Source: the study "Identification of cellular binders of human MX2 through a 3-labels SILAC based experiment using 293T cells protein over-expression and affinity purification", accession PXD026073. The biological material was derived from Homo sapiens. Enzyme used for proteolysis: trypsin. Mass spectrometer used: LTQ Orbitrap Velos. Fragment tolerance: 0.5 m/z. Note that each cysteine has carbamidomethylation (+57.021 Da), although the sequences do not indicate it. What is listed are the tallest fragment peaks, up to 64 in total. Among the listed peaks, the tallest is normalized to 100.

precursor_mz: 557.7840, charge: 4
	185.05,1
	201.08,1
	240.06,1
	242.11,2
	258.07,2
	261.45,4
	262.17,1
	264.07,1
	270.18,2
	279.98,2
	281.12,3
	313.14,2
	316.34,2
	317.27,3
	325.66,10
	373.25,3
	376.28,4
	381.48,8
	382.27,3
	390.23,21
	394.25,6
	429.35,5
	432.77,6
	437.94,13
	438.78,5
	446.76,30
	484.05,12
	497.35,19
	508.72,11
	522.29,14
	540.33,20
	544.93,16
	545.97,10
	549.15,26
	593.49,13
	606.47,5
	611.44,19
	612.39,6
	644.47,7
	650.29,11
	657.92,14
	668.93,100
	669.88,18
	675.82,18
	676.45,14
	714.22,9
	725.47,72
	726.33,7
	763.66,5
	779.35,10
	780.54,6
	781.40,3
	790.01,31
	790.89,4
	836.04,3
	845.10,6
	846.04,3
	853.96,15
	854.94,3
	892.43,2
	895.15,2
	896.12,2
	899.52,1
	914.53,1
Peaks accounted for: {"y8^2+": 497.35, "y10^2+": 611.44, "y12^2+": 725.47, "y12^3+": 484.05, "y13^2+": 790.01, "y14^2+": 853.96, "b2": 281.12, "b3": 394.25, "b4": 522.29, "b5": 650.29, "b5^2+": 325.66, "b6": 779.35, "b6^2+": 390.23, "y9-H2O^2+": 544.93, "b3-H2O": 376.28, "b7^2+ or y7^2+": 446.76, "y11^2+ or b11^2+": 668.93, "b6 iso1": 780.54}
Interpretation: NR[+10.0083]LQQELDDLTVDLDHQR[+10.0083]
Estimated probability: 0.99
Mods: a heavy SILAC label on R2 and a heavy SILAC label on R18; Elemental formula: C79[13C]12H150N22[15N]8O34; Calculated monoisotopic mass: 2227.1096 Da; Mass error: -1.2 ppm; Share of listed intensity explained: 58%; Bond coverage: 7 of 17; Source protein: Myosin-10 (MYH10, P35580); Residues: 1423-1440; Organism: Homo sapiens; Neutral mass: 2227.107 Da; Order taken from the database: N1-R2, L7-D8, D9-L10, T11-R18